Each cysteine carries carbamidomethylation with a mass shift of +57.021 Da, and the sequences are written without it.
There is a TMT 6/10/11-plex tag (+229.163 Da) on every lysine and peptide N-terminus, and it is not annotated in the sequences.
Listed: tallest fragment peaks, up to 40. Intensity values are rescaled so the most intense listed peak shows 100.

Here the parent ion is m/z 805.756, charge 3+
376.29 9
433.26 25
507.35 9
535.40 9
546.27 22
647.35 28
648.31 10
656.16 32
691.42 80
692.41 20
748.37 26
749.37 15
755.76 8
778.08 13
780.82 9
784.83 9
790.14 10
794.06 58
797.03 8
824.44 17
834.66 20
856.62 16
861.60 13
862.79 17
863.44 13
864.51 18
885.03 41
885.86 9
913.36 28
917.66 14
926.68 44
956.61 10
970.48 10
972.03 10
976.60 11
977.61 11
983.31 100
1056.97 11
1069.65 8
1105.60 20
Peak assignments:
b(17)-18^2 983.31
b(5) 691.42
b(16)-18^2 926.68
b(15)^2 885.03
b(11)^2 656.16
y(5) 647.35
y(6) 748.37
y(3) 433.26
y(4) 546.27
b(14)^2 834.66
y(9) 1105.60
b(5) iso1 692.41
y(6) iso1 749.37
b(13)^2 778.08
y(15)^2 863.44
y(7) 861.60
y(8) 976.60
y(5) iso1 648.31
b(9) 1069.65
Proposed peptide: M(+15.99)AGSVPPALQLEDLTTLEER, secure, 99%
Mods: oxidation on M1; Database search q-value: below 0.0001; Order not shown by the fragments: M1-V5, P6-L9, Q10-L11, E18-R20

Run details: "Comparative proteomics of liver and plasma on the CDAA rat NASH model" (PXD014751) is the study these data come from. The material is from Rattus norvegicus. Rats were fed a choline-deficient L-amino acid-defined (CDAA) diet with cholesterol to induce NASH or a choline-supplemented (CSAA) control diet, and liver and plasma were profiled by TMT proteomics at 12 weeks to find fibrosis-predictive plasma biomarkers. Healthy and diseased animals were distributed equally across TMT plexes, and the results were integrated with liver RNA-Seq and histology. Recorded for this sample: strain: Han Wistar (RjHan:WI); time: 12 weeks on diet; diet: CDAA and CSAA animals mixed in one TMT plex. Digestion of the proteins employed trypsin. Spectra from Orbitrap Fusion Lumos, fragmentation method CID. Expect fragment mass errors of up to 0.5 m/z.